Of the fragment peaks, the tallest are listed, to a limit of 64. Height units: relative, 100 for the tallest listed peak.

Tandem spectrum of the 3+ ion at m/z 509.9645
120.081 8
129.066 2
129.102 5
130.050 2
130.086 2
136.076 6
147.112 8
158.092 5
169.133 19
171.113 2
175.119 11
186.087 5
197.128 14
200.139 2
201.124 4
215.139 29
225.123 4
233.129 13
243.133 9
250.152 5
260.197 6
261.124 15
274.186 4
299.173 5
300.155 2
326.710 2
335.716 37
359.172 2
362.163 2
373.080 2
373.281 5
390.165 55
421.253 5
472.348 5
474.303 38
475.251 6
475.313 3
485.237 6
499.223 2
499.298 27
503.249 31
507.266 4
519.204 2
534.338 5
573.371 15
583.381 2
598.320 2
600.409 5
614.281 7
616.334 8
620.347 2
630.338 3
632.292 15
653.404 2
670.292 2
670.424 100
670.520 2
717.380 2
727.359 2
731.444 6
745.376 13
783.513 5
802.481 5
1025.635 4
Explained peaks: 175.119 -> y1; 274.186 -> y2; 474.303 -> y4; 573.371 -> y5; 670.424 -> y6; 335.716 -> y6(2+); 783.513 -> y7; 1025.635 -> y9; 243.133 -> b2; 503.249 -> b4; 632.292 -> b5; 745.376 -> b6; 158.092 -> y1-NH3; 653.404 -> y6-NH3; 326.710 -> y6-H2O(2+); 225.123 -> b2-H2O; 485.237 -> b4-H2O; 614.281 -> b5-H2O; 727.359 -> b6-H2O; 215.139 -> a2; 475.251 -> a4; 717.380 -> a6; 169.133 -> internal PV-CO; 197.128 -> internal PV; 201.124 -> internal SL; 233.129 -> internal PY-CO; 261.124 -> internal PY; 390.165 -> internal PYE; 616.334 -> internal PYEII; 136.076 -> Y immonium
Putative peptide: EIPYEIIPVSLVR [99%]
Formula: C72H118N16O20
Theoretical neutral mass: 1526.8708 Da
Share of listed intensity explained: 77%
Bond coverage: 9 of 12
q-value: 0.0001
Source protein: maleylacetoacetate isomerase (PSYICH_LOCUS4218, A0A9P0CMS5)
Location: 26-38
Protein's organism: Psylliodes chrysocephalus
Measured neutral mass: 1526.872 Da
Order not fixed by the main ion series: E1-I2, P3-Y4, S10-L11
Probably co-isolated: NALEGLEAMQVLLK, charge 3, m/z 510.28; its peaks: 147.112 -> y1; 186.087 -> b2; 260.197 -> y2; 299.173 -> b3; 373.281 -> y3; 472.348 -> y4; 598.320 -> b6; 600.409 -> y5; 731.444 -> y6; 802.481 -> y7

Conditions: The sample comes from Psylliodes chrysocephalus. Sample details: material: whole body, adult females (pool of 4). Proteins were subjected to digestion with trypsin. Measured on Q Exactive (HCD).